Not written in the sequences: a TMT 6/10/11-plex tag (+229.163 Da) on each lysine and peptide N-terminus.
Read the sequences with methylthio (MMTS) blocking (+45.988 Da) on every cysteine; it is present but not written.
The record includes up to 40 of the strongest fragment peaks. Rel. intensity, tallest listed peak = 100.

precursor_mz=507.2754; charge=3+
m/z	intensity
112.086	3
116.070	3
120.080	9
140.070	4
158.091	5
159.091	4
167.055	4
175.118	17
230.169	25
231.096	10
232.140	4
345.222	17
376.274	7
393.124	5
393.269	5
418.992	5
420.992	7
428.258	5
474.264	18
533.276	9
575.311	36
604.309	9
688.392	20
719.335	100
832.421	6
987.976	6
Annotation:
  719.335 b5
  575.311 y5
  230.169 intact tag
  688.392 y6
  474.264 y4
  175.118 y1
  345.222 y3
  231.096 internal TE
  604.309 b4
  533.276 b3
  832.421 b6
  158.091 y1-NH3
  232.140 y2
  112.086 immonium R-NH3
Proposed sequence: ESSADILTEIGR (confident, 99%)
Chemical formula: C61[13C]4H111N16[15N]O24
Monoisotopic mass: 1518.8092 Da
Precursor error: -3.2 ppm
Explained intensity: 81%
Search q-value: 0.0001
From protein: Voltage-gated monoatomic cation channel TMEM109 (Tmem109, Q6AYQ4)
Position in protein: 48-59
Protein's organism: Rattus norvegicus

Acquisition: The study covers Mus musculus and Rattus norvegicus. Enzyme: trypsin. What were the spectra measured on? Q Exactive HF.